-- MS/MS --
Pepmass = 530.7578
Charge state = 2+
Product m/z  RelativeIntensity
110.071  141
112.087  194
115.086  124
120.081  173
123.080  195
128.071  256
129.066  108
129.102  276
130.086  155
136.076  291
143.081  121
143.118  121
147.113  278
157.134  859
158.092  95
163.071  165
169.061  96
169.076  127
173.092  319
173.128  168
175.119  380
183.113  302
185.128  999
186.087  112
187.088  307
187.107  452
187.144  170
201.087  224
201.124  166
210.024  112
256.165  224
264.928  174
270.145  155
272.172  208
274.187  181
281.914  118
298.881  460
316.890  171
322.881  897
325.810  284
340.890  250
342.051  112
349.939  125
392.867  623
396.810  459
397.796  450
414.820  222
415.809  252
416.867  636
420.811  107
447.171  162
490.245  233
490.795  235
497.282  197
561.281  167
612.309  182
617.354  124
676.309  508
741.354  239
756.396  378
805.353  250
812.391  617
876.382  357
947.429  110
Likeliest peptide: LAAEDAAM[Oxidation]PR
Certainty: 99%
Could also be: none
PTMs: oxidation on M8; Molecular formula: C43H73N13O16S; Calculated monoisotopic mass: 1059.5019 Da; Matched intensity: 34%; Bond coverage: 8 of 9; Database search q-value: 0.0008; Source protein: Uncharacterized protein (Synpcc7942_1773, Q31MB6)
Peak identities: imm R-17 at 112.087, a(2) at 157.134, y(1)-17 at 158.092, y(1) at 175.119, b(2) at 185.128, b(3) at 256.165, y(2) at 272.172, y(4) at 490.245, y(5)-64 at 497.282, y(5) at 561.281, y(6)-64 at 612.309, y(6) at 676.309, y(7)-64 at 741.354, y(7) at 805.353, y(8)-64 at 812.391, y(8) at 876.382, y(9) at 947.429

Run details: Organism of origin: Synechococcus elongatus PCC 7942 = FACHB-805. The sample: strain: PCC 7942; material: cells; genotype: sucrose export strain (CscB-SPS); extract: streptavidin-enriched biotinylated proteins; comparison: ManS-APEX2 bait versus parent strain without fusion. Digestion was done with trypsin. Mass spectrometer used: Q Exactive. The peak lists were processed by MaxQuant, which moves fragments of known charge to their 1+ m/z.